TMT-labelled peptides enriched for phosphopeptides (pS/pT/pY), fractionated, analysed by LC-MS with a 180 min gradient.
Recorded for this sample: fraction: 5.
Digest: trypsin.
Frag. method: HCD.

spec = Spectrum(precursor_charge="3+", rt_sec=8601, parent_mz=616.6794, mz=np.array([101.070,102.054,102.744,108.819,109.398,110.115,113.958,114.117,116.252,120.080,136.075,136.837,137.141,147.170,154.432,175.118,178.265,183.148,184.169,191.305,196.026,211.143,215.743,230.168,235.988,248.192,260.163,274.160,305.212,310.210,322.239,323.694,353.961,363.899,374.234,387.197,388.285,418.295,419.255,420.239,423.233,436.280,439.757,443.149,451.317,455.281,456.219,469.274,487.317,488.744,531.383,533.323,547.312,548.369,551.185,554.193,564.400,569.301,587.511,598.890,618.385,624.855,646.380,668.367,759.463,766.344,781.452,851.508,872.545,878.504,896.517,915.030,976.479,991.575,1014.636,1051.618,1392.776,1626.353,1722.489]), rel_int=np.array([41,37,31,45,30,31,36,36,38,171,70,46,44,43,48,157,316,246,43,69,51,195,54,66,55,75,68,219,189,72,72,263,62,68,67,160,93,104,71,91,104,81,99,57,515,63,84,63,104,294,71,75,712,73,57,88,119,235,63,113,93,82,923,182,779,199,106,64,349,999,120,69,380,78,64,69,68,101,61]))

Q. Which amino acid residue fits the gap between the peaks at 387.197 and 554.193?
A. The peaks are 166.996 apart, matching serine (S) with phosphorylation with residue mass 166.998.

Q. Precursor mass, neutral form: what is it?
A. Using (m/z − 1.00728) × 3, the mass is 1847.016 Da.

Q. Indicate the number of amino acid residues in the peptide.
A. It has 13 residues.

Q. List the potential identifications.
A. (tmtpro)-NQVIIPLVLS(ph)PDR [99%]

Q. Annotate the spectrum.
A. {"175.12": "y1+", "387.20": "y3+", "554.19": "y4+", "766.34": "y6+", "976.48": "y8+", "488.74": "y8++", "419.26": "b1+", "547.31": "b2+", "646.38": "b3+", "759.46": "b4+", "872.55": "b5+", "456.22": "y4-H3PO4+", "569.30": "y5-H3PO4+", "668.37": "y6-H3PO4+", "781.45": "y7-H3PO4+", "878.50": "y8-H3PO4+", "439.76": "y8-H3PO4++", "618.39": "a3+", "183.15": "int. IP-CO", "211.14": "int. IP", "310.21": "int. PLV", "101.07": "Imm-Q", "305.21": "whole tag"}